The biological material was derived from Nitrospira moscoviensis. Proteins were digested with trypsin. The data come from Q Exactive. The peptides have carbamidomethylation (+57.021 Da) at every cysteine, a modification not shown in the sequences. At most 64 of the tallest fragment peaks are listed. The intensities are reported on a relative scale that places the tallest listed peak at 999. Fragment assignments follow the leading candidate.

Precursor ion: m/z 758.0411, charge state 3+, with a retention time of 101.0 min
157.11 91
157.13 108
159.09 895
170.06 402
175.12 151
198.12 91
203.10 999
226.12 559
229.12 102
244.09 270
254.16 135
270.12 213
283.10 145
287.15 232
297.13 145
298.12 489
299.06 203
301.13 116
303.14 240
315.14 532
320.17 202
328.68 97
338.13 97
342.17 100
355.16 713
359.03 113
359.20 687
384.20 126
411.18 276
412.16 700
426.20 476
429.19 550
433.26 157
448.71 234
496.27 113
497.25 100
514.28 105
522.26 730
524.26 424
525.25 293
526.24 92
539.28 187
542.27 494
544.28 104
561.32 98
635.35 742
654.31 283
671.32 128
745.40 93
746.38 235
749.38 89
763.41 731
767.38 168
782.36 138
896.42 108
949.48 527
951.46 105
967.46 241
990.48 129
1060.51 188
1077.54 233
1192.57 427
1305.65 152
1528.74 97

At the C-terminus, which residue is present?
Residue: serine (S).

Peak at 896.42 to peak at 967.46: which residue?
For a gap of 71.04, the match is alanine (A), with residue mass 71.04.

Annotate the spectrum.
y2	203.10
imm(W)	159.09
y5	635.35
y6	763.41
y4	522.26
PQE internal	355.16
b3-NH3	412.16
y3	359.20
PQ internal	226.12
b3	429.19
b2	315.14
y7	949.48
b4	542.27
b2-NH3	298.12
PQEA internal	426.20
y9	1192.57
b4-H2O	524.26
b4-NH3	525.25
PQEAID internal	654.31
b3-H2O	411.18
DQ internal	244.09
b8	967.46
y6-NH3	746.38
y8	1077.54
a2	287.15
YR internal	320.17
y8-NH3	1060.51
y8++	539.28
b6	767.38
LYR internal	433.26
y10	1305.65
b2-H2O	297.13
RP internal	254.16
WN internal	301.13
b7	896.42
a4	514.28
ID internal	229.12
y3-NH3	342.17
y6-H2O	745.40
PQ-CO internal	198.12
b6-H2O	749.38

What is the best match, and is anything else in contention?
QWNLPQEAIDQWQLYRPS
How sure: firm, 99%

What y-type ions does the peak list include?
y2, y3, y4, y5, y6, y7, y8, y9 and y10.